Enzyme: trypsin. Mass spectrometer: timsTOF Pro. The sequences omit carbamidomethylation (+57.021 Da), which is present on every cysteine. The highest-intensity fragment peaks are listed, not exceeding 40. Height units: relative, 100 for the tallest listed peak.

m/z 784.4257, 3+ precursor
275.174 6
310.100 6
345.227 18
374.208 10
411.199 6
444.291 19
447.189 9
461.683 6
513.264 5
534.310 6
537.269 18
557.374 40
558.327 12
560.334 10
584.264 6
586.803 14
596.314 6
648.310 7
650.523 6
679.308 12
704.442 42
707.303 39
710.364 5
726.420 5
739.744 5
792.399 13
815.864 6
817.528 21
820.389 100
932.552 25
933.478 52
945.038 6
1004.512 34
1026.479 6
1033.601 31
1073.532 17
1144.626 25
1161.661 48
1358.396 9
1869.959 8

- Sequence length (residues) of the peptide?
  Peptide length = 21 residues.

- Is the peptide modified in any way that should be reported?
  Yes. Mods: oxidation on M2.

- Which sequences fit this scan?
  IM(+15.99)GEPYLLASVQTDLFLVGLR - secure

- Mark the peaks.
  345.227: y3
444.291: y4
557.374: y5
704.442: y6
817.528: y7
932.552: y8
1033.601: y9
1161.661: y10
447.189: b4
707.303: b6
820.389: b7
933.478: b8
1004.512: b9
1144.626: y10-NH3
1073.532: b10-H2O
679.308: a6
792.399: a7
374.208: int. PYL
558.327: int. PYLLA

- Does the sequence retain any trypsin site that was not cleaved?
  No missed cleavages.